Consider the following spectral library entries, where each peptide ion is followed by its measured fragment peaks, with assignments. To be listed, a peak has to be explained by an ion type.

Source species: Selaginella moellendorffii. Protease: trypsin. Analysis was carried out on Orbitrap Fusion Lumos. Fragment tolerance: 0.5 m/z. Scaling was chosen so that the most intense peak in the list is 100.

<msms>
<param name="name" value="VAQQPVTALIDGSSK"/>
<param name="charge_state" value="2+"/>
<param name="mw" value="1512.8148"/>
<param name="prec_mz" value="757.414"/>
<m_z>299.29 427.35 493.44 623.54 663.78 672.68 719.60 720.67 724.74 790.63 891.75 892.69 908.73 990.74 1003.69 1021.86 1087.86 1088.84 1136.91 1215.93 1216.85</m_z>
<i>3 10 6 3 18 14 8 3 4 8 13 3 4 4 9 4 100 39 3 13 5</i>
<label>"b_3" "b_4" "y_5" "b_6" "y_13-H2O^2" "y_13^2" "y_7" "y_7 isotope" "b_7" "y_8" "y_9" "y_9 isotope" "b_9" "y_10" "b_10-H2O" "b_10" "y_11" "y_11 isotope" "b_11" "y_12" "y_12 isotope"</label>
</msms>
Confidence: secure, 99%

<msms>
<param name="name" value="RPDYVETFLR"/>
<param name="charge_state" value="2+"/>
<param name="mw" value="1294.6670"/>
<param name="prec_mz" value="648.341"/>
<m_z>351.33 369.24 370.28 532.42 536.51 537.51 613.52 639.78 760.56 761.56 764.70 861.70 862.66 927.69 928.67 1008.71 1009.66 1025.72 1026.75 1042.72 1043.79 1121.82 1122.84 1139.83 1140.82</m_z>
<i>4 20 3 4 16 3 4 100 19 7 3 4 2 66 28 12 4 16 6 23 9 12 6 18 8</i>
<label>"b_3-H2O" "b_3" "b_3 isotope" "b_4" "y_4" "y_4 isotope" "b_5-H2O" "precursor-H2O^2" "b_6" "b_6 isotope" "y_6" "b_7" "b_7 isotope" "y_7" "y_7 isotope" "b_8" "b_8 isotope" "y_8-NH3" "y_8-NH3 isotope" "y_8" "y_8 isotope" "b_9" "b_9 isotope" "y_9" "y_9 isotope"</label>
</msms>
Confidence: secure, 99%

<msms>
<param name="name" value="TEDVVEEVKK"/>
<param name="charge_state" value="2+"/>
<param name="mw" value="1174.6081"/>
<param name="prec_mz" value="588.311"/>
<m_z>203.20 231.16 275.27 328.24 346.18 374.45 417.34 427.30 445.32 446.26 473.55 503.40 504.45 526.46 538.19 544.43 545.23 579.27 614.48 632.48 633.49 673.49 731.63 732.65 784.53 802.57 803.56 830.71 831.72 901.60 902.60 945.69 946.70 1029.67</m_z>
<i>6 11 3 4 31 4 11 5 15 2 43 12 3 6 16 8 3 30 5 37 13 5 78 28 5 9 2 31 11 11 3 100 48 3</i>
<label>"a_2" "b_2" "y_2" "b_3-H2O" "b_3" "y_3" "a_4" "b_4-H2O" "b_4" "b_4 isotope" "y_8^2" "y_4" "y_4 isotope" "b_5-H2O" "y_9^2" "b_5" "b_5 isotope" "precursor-H2O^2" "y_5-H2O" "y_5" "y_5 isotope" "b_6" "y_6" "y_6 isotope" "b_7-H2O" "b_7" "b_7 isotope" "y_7" "y_7 isotope" "b_8" "b_8 isotope" "y_8" "y_8 isotope" "b_9"</label>
</msms>
Confidence: secure, 99%